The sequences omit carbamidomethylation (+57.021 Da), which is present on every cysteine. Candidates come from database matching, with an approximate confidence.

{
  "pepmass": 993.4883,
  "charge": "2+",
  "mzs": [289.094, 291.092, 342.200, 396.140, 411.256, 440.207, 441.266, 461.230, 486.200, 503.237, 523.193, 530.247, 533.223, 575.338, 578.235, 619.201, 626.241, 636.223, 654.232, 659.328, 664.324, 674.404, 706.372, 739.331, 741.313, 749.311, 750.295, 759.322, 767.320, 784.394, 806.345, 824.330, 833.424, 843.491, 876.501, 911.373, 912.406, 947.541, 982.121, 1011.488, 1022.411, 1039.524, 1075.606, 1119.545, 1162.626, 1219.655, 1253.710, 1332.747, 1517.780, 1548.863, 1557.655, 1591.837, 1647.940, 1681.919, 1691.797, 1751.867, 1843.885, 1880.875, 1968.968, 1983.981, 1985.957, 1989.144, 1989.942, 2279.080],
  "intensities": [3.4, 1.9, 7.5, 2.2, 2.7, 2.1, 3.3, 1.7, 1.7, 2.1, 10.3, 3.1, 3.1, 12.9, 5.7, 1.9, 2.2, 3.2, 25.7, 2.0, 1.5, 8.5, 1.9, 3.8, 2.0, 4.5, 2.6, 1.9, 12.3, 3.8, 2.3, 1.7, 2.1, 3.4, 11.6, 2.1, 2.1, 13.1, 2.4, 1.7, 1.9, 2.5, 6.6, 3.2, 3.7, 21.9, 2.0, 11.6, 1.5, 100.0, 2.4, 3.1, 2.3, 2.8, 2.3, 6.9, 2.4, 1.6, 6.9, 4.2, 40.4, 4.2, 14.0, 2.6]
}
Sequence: SFCQMLGSQATTVSDILK (prob. 99%)
Formula: C84H140N22O29S2 | Backbone bonds with an ion: 11 of 17 | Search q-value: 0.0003 | Source protein: Long-chain-fatty-acid--CoA ligase ACSBG2 (Acsbg2, Q2XU92) | Residues: 580-597 | Neutral mass: 1984.962 Da
Ion assignments:
342.200: int. DIL
523.193: b4
533.223: int. CQML
575.338: y5
626.241: a5
636.223: b5-H2O
654.232: b5
674.404: y6
749.311: b6-H2O
750.295: b6-NH3
767.320: b6
806.345: b7-H2O
824.330: b7
876.501: y8
911.373: b8
947.541: y9
1022.411: b9-NH3
1075.606: y10
1162.626: y11
1219.655: y12
1332.747: y13
1591.837: y15
1751.867: y16
1985.957: p

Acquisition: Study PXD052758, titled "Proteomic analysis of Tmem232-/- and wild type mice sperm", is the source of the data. The sample originates from Mus musculus. Sample details: material: sperm from caudal epididymis; time: 8 weeks old; multiplexed genotypes: Tmem232 knockout and wild type. enzyme=trypsin. Which instrument? timsTOF Pro. The peak lists were processed by MaxQuant, which moves fragments of known charge to their 1+ m/z.